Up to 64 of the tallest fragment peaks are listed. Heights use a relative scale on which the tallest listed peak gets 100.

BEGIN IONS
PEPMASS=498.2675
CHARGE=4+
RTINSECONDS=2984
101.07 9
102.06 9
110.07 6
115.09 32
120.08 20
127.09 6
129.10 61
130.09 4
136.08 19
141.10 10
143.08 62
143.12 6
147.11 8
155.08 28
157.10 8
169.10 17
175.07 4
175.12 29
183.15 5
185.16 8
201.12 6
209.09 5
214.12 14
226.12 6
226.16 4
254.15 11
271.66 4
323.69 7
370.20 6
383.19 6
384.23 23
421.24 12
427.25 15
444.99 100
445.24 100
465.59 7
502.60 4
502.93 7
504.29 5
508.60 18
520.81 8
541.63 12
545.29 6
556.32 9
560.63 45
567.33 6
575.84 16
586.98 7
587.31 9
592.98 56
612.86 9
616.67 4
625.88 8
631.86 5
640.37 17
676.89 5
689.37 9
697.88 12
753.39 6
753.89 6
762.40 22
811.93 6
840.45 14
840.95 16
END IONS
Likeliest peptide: AAAPGVEDEPLLRENPRR
P(correct): 99%
Source protein: Ribonucleoside-diphosphate reductase subunit M2 (RRM2, P31350); Protein positions: 62-79; Species: Homo sapiens; Observed mass: 1989.041 Da; Residues whose order the peaks leave open: P10-E14, N15-R17
Fragment assignments: 445.24 is y15^4 isotope, 444.99 is y15^4, 143.08 is b2, 129.10 is int. GV-CO, 592.98 is y15^3, 560.63 is y14^3, 115.09 is a2, 175.12 is y1, 155.08 is int. PG, 384.23 is y9^3, 762.40 is y12^2, 508.60 is y12^3, 169.10 is int. AP, 640.37 is y10^2, 575.84 is y9^2, 840.95 is y14^2 isotope, 427.25 is y10^3, 214.12 is b3, 840.45 is y14^2, 697.88 is y11^2, 541.63 is y13^3, 254.15 is int. PGV, 141.10 is int. AP-CO, 102.06 is E immonium, 689.37 is y11-NH3^2, 157.10 is int. GV, 465.59 is y11^3, 753.89 is y12-NH3^2, 226.12 is int. APG, 127.09 is int. PG-CO, 811.93 is y13^2, 383.19 is int. PGVE, 753.39 is y12-H2O^2, 567.33 is y9-NH3^2, 631.86 is y10-NH3^2, 271.66 is y4^2, 616.67 is y16^3

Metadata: Organism(s): Homo sapiens. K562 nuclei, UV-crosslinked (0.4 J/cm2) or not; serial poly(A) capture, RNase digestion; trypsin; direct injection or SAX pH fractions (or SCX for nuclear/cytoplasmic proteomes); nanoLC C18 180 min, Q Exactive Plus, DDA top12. Sample conditions: strain: K562; material: cytoplasmic fraction; extract: total protein; method: nanoLC-MS/MS Q Exactive Plus, data-dependent. Protease: trypsin. The fragments were produced by HCD.